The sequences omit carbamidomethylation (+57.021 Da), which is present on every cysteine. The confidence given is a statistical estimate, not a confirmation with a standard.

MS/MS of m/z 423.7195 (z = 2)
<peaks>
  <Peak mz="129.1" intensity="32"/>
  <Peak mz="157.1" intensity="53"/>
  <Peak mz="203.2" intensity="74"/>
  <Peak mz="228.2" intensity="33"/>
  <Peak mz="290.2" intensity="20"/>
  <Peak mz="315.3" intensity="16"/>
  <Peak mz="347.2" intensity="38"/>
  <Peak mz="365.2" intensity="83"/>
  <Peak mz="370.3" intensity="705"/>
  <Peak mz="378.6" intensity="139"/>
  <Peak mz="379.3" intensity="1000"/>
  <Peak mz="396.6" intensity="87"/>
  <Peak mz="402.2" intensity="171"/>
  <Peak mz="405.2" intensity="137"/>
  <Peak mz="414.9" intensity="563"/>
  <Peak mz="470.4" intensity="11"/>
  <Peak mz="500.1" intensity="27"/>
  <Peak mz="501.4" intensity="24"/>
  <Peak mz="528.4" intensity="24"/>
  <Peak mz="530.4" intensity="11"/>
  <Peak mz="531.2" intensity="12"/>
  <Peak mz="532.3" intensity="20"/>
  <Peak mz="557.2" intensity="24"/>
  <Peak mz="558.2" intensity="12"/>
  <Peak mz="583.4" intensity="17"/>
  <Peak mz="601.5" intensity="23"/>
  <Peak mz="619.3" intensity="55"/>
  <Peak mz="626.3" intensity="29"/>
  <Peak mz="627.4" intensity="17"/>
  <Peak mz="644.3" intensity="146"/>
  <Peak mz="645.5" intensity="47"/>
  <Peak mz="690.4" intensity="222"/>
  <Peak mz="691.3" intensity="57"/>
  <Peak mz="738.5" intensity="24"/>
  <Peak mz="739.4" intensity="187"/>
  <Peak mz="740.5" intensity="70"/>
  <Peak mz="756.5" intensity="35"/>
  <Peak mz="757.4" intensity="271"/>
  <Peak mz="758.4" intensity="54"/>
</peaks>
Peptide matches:
  (carb)-IASNAGSIA | 85%
  something unlisted | 15%
Chemical formula: C34H59N11O14
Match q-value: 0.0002
Protein: Large ribosomal subunit protein uL14 (RPL23, P62829)
Location: 132-140
Species: Homo sapiens
Order taken from the database: N4-A5
Peaks accounted for:
y2: 203.2
y3: 290.2
y4: 347.2
y6: 532.3
y7: 619.3
y8: 690.4
b1: 157.1
b2: 228.2
b5: 500.1
b6: 557.2
b7: 644.3
b8: 757.4
y7-H2O: 601.5
b7-H2O: 626.3
b8-H2O: 739.4
a1: 129.1
prec-H2O^2+: 414.9
b7 isotope: 645.5
y8 isotope: 691.3
b8 isotope: 758.4

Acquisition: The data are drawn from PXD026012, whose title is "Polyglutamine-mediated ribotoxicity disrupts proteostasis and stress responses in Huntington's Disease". Organisms in this study: Homo sapiens and Mus musculus. Conditions of this sample: method: CID, ion trap MS/MS peak list (MaxQuant). Proteins were subjected to digestion with trypsin. Low-resolution MS/MS; allow 0.5 m/z on fragment masses.